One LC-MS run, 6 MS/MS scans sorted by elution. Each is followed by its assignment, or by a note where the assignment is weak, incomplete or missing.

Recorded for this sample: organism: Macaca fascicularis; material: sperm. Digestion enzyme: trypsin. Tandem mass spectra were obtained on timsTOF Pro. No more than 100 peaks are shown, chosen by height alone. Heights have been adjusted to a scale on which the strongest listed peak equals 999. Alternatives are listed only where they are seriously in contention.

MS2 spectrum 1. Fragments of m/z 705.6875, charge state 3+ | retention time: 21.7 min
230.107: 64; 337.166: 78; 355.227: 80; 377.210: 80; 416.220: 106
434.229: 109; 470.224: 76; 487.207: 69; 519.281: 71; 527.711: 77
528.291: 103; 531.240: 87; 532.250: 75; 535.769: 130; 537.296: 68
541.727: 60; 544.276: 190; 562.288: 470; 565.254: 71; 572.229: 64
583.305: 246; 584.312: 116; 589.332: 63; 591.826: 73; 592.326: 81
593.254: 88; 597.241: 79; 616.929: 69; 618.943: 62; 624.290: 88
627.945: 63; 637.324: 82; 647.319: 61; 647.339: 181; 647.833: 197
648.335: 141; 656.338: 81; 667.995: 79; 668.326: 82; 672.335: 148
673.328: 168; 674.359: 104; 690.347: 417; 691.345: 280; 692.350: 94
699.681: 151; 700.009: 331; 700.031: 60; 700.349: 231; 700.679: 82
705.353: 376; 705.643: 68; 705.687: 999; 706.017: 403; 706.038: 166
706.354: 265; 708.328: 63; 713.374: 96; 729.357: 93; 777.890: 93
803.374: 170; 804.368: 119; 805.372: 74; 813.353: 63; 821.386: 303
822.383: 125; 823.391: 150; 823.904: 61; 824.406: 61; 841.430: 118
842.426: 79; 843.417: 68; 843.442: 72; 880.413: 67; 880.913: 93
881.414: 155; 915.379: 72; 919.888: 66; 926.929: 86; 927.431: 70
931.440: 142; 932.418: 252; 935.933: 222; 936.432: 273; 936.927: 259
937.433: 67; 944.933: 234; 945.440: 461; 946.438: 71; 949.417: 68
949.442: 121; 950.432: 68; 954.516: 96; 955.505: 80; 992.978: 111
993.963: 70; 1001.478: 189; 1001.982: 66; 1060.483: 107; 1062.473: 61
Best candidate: LLQDKDQLTQQ(-nh3)MQQGTTR
Estimated probability: 0.20
Other possibilities: LLQDKDQLTQ(-nh3)QMQQGTTR, 0.20; anything else, 0.60
Interpreted peaks (top candidate): y6-NH3^2+ (337.166) | b3 (355.227) | y3 (377.210) | y4-H2O (416.220) | y4 (434.229) | b9-H2O^2+ (519.281) | b9^2+ (528.291) | y5-H2O (544.276) | y5 (562.288) | b10-H2O^2+ (583.305) | b10^2+ (592.326) | b11^2+ (647.833) | b11^2+ M+1 (648.335) | y6-H2O (672.335) | y6-NH3 (673.328) | y6 (690.347) | y6 M+1 (691.345) | y6 M+2 (692.350) | prec-H2O^3+ (699.681) | prec-NH3^3+ (700.009) | prec-NH3^3+ M+1 (700.349) | prec-NH3^3+ M+2 (700.679) | prec^3+ (705.687) | prec^3+ M+1 (706.017) | prec^3+ M+2 (706.354) | b6 (713.374) | y7-H2O (803.374) | y7 (821.386) | y7 M+1 (822.383) | y14^2+ (823.391) | b7 (841.430) | b7 M+1 (842.426) | y15^2+ (880.913) | y15^2+ M+1 (881.414) | y8-NH3 (915.379) | y8 (932.418) | y16-H2O^2+ (935.933) | y16-H2O^2+ M+1 (936.432) | y16-H2O^2+ M+2 (936.927) | y16-H2O^2+ M+3 (937.433) | y16^2+ (944.933) | y16^2+ M+1 (945.440) | b8 (954.516) | y17-NH3^2+ (992.978) | y17^2+ (1001.478) | y17^2+ M+1 (1001.982) | y9 (1060.483)

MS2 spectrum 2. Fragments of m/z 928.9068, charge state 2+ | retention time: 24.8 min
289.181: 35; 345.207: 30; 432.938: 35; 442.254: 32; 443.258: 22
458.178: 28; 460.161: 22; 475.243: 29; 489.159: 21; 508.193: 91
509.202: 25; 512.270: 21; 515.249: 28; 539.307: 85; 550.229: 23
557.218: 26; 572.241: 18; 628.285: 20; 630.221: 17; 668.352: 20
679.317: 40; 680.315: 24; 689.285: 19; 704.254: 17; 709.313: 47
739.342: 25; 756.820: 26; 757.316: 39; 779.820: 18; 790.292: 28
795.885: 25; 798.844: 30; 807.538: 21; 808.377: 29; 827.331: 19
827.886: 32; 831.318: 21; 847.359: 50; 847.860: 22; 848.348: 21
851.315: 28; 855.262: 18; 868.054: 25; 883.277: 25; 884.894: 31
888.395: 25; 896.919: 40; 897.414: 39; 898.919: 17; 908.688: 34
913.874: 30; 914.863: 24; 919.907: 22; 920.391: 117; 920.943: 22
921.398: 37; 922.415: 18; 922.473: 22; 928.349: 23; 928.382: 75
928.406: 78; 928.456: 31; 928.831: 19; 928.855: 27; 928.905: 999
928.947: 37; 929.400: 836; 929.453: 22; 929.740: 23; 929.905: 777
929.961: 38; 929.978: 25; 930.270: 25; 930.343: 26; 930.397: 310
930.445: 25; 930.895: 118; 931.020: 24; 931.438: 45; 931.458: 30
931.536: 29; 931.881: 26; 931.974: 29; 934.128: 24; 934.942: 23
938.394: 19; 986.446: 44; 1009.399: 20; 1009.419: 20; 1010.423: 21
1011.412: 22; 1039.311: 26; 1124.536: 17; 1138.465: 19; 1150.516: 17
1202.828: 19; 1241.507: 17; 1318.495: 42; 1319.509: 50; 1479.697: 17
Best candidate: C(pyrocam)VHQSLYM(ox)GNEPPPTK
Estimated probability: 0.65
Other possibilities: anything else, 0.35
Interpreted peaks: y3 (345.207) | y4 (442.254) | b4 (508.193) | y5 (539.307) | y6 (668.352) | y13^2+ (739.342) | b13^2+ (756.820) | b13^2+ M+1 (757.316) | b15-NH3^2+ (847.359) | b15-NH3^2+ M+1 (847.860) | prec-H2O^2+ (919.907) | prec-NH3^2+ (920.391) | prec^2+ (928.905) | prec^2+ M+1 (929.400) | prec^2+ M+2 (929.905) | y9 (986.446) | b11 (1318.495) | b11 M+1 (1319.509)

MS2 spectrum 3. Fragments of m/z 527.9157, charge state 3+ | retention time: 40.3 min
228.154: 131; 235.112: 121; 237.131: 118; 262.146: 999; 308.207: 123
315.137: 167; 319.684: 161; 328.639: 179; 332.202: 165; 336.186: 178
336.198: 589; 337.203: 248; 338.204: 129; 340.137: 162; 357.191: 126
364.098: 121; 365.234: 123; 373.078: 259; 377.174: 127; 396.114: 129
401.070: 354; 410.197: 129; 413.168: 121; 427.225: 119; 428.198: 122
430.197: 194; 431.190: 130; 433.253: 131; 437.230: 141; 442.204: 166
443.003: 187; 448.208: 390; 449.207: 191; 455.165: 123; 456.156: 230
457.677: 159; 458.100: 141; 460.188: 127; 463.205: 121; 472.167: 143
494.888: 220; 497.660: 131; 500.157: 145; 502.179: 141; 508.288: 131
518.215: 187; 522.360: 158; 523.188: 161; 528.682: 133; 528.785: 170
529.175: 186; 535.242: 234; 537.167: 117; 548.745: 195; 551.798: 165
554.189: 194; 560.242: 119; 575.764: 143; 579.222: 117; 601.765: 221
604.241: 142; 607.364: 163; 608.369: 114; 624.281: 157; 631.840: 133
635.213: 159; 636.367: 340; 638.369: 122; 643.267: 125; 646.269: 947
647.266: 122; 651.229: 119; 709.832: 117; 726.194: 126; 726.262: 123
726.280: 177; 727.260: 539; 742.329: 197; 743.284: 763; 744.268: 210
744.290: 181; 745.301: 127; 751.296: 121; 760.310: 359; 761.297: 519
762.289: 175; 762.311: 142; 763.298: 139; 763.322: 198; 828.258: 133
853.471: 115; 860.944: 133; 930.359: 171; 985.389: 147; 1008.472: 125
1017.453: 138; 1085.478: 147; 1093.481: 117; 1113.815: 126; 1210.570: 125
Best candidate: VHVLWWN(-nh3)ESADSR
Estimated probability: 0.75
Other possibilities: anything else, 0.25
Interpreted peaks: b2 (237.131) | y2 (262.146) | a3 (308.207) | b3 (336.198) | b3 M+1 (337.203) | b3 M+2 (338.204) | y3 (377.174) | y4-H2O (430.197) | y4 (448.208) | y11^3+ (449.207) | y12^3+ (494.888) | y5-NH3 (518.215) | y5 (535.242) | y6-H2O (646.269) | y7-H2O (743.284) | y7-NH3 (744.268) | y7-H2O M+1 (744.290) | y7 (761.297) | y8-NH3 (930.359)

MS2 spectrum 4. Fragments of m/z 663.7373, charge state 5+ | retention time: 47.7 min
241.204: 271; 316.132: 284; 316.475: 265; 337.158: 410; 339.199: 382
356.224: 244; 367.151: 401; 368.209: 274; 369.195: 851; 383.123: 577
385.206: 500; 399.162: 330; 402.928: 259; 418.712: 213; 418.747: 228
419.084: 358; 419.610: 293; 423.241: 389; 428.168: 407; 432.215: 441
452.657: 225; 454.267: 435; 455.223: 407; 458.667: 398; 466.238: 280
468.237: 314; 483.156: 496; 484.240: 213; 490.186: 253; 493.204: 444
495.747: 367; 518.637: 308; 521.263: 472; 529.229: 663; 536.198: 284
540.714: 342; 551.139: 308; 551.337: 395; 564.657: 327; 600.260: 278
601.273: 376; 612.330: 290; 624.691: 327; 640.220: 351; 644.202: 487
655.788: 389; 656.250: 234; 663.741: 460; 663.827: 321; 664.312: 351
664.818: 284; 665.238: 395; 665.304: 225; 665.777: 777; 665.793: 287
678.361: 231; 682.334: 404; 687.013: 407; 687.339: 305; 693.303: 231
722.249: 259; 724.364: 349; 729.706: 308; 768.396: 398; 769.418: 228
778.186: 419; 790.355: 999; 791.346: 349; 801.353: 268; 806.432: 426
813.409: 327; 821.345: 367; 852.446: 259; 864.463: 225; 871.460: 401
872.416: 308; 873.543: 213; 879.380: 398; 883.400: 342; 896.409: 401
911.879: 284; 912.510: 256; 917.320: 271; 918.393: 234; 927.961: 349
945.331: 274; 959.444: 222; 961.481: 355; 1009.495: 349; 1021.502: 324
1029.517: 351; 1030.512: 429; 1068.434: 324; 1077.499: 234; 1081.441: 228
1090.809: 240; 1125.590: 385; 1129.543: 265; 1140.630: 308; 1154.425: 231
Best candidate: KLNPEWFDVKPTVGEVTLNHLPAQAC(cam)GHR selected as M+1
Estimated probability: 0.85
Other possibilities: anything else, 0.15
Interpreted peaks: b3-NH3 (339.199) | b3 (356.224) | y3 (369.195) | y4 (529.229) | y5 (600.260) | y12^2+ (687.339) | b6 (768.396) | b13-NH3^2+ (769.418) | b14^2+ (806.432) | y8-NH3 (879.380) | y8 (896.409) | y9 (1009.495) | b8 (1030.512) | y10-NH3 (1129.543)

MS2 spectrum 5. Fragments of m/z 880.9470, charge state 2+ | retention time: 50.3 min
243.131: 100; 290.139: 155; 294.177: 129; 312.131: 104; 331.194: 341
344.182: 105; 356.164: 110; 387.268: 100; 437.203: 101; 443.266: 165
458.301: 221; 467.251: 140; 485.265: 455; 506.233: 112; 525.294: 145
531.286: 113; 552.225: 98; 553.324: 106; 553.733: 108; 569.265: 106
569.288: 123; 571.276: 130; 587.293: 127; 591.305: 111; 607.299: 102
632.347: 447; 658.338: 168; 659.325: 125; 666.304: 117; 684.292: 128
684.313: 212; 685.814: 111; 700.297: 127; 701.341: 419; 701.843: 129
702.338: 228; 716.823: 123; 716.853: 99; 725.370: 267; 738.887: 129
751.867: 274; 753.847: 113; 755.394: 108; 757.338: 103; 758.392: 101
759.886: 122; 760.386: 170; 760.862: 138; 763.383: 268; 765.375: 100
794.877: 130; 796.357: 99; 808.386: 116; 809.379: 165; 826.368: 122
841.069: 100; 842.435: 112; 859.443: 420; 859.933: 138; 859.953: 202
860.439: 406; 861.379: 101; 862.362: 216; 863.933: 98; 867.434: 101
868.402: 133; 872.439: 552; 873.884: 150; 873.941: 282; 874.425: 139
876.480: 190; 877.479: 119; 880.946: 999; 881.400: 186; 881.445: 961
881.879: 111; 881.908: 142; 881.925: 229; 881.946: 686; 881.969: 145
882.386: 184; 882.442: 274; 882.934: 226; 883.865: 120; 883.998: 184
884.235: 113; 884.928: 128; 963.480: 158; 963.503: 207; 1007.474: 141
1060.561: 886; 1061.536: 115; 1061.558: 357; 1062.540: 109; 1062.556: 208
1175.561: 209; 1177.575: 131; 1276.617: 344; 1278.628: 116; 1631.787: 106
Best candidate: LEAK(carb)TDPSIMGGMIVR
Estimated probability: 0.90
Other possibilities: -
Interpreted peaks: b2 (243.131) | y3 (387.268) | b4-H2O (467.251) | b4 (485.265) | b5-NH3 (569.288) | y6 (632.347) | b6-NH3 (684.313) | b6 (701.341) | b6 M+1 (702.338) | y14^2+ (759.886) | y14^2+ M+1 (760.386) | y7 (763.383) | y8-NH3 (859.443) | y8-NH3 M+1 (860.439) | b8-NH3 (868.402) | prec-NH3^2+ (872.439) | y8 (876.480) | y8 M+1 (877.479) | prec^2+ (880.946) | prec^2+ M+1 (881.445) | y9 (963.503) | y10 (1060.561) | y10 M+1 (1061.558) | y10 M+2 (1062.556) | y11 (1175.561) | y12 (1276.617)

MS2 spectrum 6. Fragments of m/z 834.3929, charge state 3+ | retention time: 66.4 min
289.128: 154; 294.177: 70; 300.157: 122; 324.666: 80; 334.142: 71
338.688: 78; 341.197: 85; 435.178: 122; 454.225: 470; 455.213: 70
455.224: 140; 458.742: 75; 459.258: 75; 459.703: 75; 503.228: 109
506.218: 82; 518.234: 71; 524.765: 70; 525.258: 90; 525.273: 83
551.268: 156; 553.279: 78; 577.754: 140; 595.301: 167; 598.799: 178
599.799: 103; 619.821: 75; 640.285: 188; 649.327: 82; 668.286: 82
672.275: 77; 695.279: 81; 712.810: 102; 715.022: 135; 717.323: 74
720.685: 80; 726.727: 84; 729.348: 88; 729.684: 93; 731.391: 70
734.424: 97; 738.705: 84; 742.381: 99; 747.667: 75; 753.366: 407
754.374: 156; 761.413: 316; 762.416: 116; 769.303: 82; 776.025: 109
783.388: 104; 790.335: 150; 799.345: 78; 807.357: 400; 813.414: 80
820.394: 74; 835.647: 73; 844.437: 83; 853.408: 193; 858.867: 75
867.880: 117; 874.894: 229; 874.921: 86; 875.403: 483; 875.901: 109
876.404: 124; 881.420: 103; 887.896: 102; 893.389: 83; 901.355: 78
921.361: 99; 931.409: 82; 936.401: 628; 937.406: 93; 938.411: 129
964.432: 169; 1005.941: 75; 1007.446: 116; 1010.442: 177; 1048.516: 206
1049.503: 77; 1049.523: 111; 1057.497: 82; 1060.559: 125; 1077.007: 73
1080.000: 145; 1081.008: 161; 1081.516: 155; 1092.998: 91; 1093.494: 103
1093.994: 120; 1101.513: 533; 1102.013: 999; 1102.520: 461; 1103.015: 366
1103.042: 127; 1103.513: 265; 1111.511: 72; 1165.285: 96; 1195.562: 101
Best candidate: DAIPENLPPLTADFAEDK(carb)DVC(cam)K
Estimated probability: 0.35
Other possibilities: anything else, 0.65
Interpreted peaks: y2-H2O (289.128) | b3 (300.157) | int IPEN (454.225) | int IPEN M+1 (455.224) | y7-H2O^2+ (459.703) | y4-H2O (503.228) | y9^2+ (577.754) | int PPLTAD (595.301) | b6 (640.285) | y12-NH3^2+ (712.810) | b7 (753.366) | b7 M+1 (754.374) | y6-NH3 (790.335) | y6 (807.357) | y15^2+ (874.921) | y7 (936.401) | y7 M+1 (937.406) | y8 (1007.446) | b10 (1060.559) | y19-NH3^2+ (1092.998) | y19-NH3^2+ M+1 (1093.494) | y19-NH3^2+ M+2 (1093.994) | y19^2+ (1101.513) | y19^2+ M+1 (1102.013) | y19^2+ M+2 (1102.520) | y19^2+ M+3 (1103.015)